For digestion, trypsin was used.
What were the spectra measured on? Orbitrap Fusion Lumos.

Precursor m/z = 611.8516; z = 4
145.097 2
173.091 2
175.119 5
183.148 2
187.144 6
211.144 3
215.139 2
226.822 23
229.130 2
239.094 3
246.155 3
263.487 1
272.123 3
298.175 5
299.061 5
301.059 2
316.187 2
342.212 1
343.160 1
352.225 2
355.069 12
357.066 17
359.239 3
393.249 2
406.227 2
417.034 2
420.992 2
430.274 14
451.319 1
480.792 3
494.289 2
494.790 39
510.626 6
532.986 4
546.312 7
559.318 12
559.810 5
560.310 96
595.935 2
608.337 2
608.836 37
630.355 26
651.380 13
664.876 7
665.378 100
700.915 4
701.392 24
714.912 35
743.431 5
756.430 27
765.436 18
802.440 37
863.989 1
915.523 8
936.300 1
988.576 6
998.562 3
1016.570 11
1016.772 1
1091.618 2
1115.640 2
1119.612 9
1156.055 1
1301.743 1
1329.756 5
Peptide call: [TMTpro]-RLEGVEMPLVTLTAAEALAR (prob. 0.99)
Formula: C101[13C]7H187N27[15N]2O32S | Calculated mass: 2443.3793 Da | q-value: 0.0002 | Residues whose order the peaks leave open: R1-E3, G4-E6
What each peak is: 145.097 = int(TA-CO) | 173.091 = int(TA) | 175.119 = y1 | 183.148 = int(PL-CO) | 187.144 = int(TL-CO) | 211.144 = int(PL) | 215.139 = int(TL) | 229.130 = y2-NH3 | 246.155 = y2 | 272.123 = int(AAE) | 298.175 = int(TLT-H2O) | 316.187 = int(TLT) | 342.212 = y3-NH3 | 343.160 = int(AAEA) | 352.225 = b3^2 | 359.239 = y3 | 430.274 = y4 | 494.790 = b6^2 | 559.318 = y5 | 560.310 = b7^2 | 608.836 = b8^2 | 630.355 = y6 | 665.378 = b9^2 | 701.392 = y7 | 714.912 = b10^2 | 743.431 = b4-NH3 | 756.430 = b11-H2O^2 | 765.436 = b11^2 | 802.440 = y8 | 863.989 = b13-NH3^2 | 915.523 = y9 | 988.576 = b6 | 998.562 = y10-H2O | 1016.570 = y10 | 1091.618 = a7 | 1115.640 = y11 | 1119.612 = b7 | 1329.756 = b9